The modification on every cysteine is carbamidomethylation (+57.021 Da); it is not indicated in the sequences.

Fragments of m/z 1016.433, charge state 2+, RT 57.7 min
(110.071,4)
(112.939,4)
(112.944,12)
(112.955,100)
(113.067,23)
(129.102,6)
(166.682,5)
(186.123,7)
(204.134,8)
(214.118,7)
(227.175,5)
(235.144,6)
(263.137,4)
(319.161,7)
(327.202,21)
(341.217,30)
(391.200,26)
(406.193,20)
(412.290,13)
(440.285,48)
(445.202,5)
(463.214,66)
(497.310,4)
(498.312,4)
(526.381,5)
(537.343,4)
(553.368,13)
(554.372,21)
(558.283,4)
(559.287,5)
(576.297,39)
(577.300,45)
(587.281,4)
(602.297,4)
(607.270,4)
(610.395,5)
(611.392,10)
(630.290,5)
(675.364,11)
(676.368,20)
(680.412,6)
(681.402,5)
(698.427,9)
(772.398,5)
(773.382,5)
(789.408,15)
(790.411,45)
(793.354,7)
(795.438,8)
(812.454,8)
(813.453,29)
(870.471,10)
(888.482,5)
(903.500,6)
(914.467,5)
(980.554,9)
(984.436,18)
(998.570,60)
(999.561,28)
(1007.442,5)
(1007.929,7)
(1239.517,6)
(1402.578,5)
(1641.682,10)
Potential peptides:
- YVETHYTEWTDTDPM(ox)K (0.90)
PTMs: oxidation on M15
Chemical formula: C90H126N20O32S
Theoretical neutral mass: 2030.8568 Da
Intensity explained: 14%
Cleavages seen: 5 of 15
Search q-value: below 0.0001
Neutral mass: 2030.851 Da
Ion assignments: 110.071: imm. H; 129.102: y1-H2O+; 235.144: a2+; 263.137: b2+; 327.202: y3-CH4SO+; 391.200: y3+; 607.270: y5+; 630.290: b5+; 793.354: b6+; 984.436: precursor-CH4SO++; 1007.442: precursor-H2O++; 1007.929: precursor-NH3++; 1239.517: y10+; 1402.578: y11+; 1641.682: b13+

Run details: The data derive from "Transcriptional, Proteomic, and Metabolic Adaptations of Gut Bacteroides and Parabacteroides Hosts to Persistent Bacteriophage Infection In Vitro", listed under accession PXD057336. Peptides were produced with trypsin as the protease. The instrument was Orbitrap Exploris 480, and the fragmentation method was HCD.